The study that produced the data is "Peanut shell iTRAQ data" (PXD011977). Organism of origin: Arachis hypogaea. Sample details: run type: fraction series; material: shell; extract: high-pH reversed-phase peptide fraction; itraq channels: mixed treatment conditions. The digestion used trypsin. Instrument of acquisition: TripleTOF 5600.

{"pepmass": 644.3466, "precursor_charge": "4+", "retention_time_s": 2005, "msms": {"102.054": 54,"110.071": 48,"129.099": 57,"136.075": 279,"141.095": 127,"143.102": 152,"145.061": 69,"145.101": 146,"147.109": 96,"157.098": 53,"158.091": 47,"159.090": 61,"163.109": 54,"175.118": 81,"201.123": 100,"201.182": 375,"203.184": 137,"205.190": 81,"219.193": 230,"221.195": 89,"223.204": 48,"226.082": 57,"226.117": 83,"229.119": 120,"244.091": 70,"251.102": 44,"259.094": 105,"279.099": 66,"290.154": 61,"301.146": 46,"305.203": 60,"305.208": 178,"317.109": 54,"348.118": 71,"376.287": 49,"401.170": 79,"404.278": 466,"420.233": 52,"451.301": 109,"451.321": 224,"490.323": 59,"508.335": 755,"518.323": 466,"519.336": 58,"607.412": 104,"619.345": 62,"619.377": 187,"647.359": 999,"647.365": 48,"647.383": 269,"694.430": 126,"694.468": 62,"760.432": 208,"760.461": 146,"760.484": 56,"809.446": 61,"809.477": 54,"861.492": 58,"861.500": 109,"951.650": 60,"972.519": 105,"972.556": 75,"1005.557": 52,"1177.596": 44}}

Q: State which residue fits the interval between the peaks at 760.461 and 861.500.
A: The spacing comes out at 101.039. That corresponds to threonine (T), residue mass 101.048.

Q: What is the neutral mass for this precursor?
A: The value is 2573.357 Da, the product of (m/z − 1.00728) and 4.

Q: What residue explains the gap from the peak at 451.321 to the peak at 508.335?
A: The observed gap, 57.014, agrees with the residue mass of glycine (G), 57.021.

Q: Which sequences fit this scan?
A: {"[+304.2054]-VNEITSGNGVEVVYDSVGK[+304.2054]": "firm"}

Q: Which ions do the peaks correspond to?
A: immonium E at 102.054, immonium Y at 136.075, a1 at 376.287, b1 at 404.278, y1 at 451.321, a2 at 490.323, y2 at 508.335, b2 at 518.323, y3 at 607.412, a3 at 619.377, b3 at 647.365, y4 at 694.430, b4 at 760.461, y5 at 809.477, b5 at 861.500, y6 at 972.519, b7 at 1005.557

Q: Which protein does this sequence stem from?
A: Probable quinone oxidoreductase (Ahy_A08g040710, A0A445C042), residues 296 to 314 (other genes whose proteins hold it: 1).

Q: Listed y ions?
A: y1, y2, y3, y4, y5 and y6.

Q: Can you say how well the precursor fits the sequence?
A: Referenced to the computed m/z of 644.3522, the error is -8.7 ppm.